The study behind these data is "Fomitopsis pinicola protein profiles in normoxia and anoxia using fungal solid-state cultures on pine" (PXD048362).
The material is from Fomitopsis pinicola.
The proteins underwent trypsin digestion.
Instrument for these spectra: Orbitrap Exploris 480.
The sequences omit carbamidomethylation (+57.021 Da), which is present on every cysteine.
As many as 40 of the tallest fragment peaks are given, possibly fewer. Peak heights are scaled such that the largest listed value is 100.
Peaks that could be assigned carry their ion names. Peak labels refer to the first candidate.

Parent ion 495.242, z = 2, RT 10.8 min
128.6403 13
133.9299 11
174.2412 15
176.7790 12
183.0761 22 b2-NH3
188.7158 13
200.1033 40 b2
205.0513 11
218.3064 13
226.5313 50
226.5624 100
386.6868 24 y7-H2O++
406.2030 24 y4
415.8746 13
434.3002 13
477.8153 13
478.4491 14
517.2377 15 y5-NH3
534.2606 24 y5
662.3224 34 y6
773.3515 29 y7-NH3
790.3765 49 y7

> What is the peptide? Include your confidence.
AQQQQGSSR
How sure: secure

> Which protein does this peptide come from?
DNA/RNA-binding domain-containing protein (FOMPIDRAFT_1048453, S8EA49, Fomitopsis schrenkii), residues 90 to 98.

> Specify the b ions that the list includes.
b2.

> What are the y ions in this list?
y4, y5, y6 and y7.